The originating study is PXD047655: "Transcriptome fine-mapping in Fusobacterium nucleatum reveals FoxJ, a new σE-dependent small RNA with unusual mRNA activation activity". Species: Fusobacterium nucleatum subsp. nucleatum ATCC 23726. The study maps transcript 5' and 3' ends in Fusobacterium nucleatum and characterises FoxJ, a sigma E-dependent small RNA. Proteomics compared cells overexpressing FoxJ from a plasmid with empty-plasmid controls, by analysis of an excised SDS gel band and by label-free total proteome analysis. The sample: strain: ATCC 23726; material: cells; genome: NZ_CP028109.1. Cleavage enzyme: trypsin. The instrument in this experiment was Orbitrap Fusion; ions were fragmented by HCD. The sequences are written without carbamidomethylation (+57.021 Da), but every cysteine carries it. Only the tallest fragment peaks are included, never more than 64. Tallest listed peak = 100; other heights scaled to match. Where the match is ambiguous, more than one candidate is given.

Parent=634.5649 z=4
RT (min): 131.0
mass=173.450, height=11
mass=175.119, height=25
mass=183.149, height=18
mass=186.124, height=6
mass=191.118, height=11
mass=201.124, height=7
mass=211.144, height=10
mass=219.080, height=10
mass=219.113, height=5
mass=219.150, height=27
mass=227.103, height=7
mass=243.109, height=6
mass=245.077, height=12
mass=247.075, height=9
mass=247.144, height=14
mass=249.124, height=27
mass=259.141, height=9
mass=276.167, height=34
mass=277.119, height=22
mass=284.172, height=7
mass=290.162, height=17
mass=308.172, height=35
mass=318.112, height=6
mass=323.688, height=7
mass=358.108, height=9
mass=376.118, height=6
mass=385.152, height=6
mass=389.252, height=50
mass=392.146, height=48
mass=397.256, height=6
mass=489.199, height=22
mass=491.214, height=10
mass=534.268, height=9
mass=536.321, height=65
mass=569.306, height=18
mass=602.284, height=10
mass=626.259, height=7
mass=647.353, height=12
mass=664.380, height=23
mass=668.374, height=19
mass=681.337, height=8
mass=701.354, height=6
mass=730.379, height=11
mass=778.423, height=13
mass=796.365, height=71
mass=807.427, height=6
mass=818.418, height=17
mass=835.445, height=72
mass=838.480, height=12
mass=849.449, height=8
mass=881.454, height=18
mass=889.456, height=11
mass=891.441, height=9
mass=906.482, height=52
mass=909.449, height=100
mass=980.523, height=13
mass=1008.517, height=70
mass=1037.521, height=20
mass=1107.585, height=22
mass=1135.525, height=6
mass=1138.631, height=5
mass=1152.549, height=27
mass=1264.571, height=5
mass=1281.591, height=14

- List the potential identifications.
  GIHPEFDLVVFEDMAGNQFLTR (prob. 0.99)

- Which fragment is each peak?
  175.119 (y1+); 186.124 (y3-H2O++); 219.080 (internal DM-CO); 219.150 (internal VF-CO); 227.103 (internal PE); 243.109 (internal NQ); 245.077 (internal ED); 247.075 (internal DM); 247.144 (internal VF); 249.124 (internal EF-CO); 259.141 (y2-NH3+); 276.167 (y2+); 277.119 (internal EF); 290.162 (b3-H2O+); 308.172 (b3+); 318.112 (internal DMA); 323.688 (y5-H2O++); 358.108 (internal EDM-H2O); 376.118 (internal EDM); 389.252 (y3+); 392.146 (internal EFD); 489.199 (internal PEFD); 491.214 (internal VFED); 534.268 (b5+); 536.321 (y4+); 602.284 (internal PEFDL); 647.353 (y5-NH3+); 664.380 (y5+); 681.337 (b6+); 701.354 (internal PEFDLV); 778.423 (y6+); 796.365 (b7+); 818.418 (y7-NH3+); 835.445 (y7+); 881.454 (a8+); 889.456 (y8-NH3+); 891.441 (b8-H2O+); 906.482 (y8+); 909.449 (b8+); 980.523 (a9+); 1008.517 (b9+); 1037.521 (y9+); 1107.585 (b10+); 1135.525 (y10-NH3+); 1152.549 (y10+); 1264.571 (y11-NH3+); 1281.591 (y11+)
Likely also present: FAPIFSVADLGIVGDLHK (3+), giving 219.113 (b2+); 284.172 (y2+); 397.256 (y3+); 569.306 (y5+); 668.374 (y6+); 838.480 (y8+)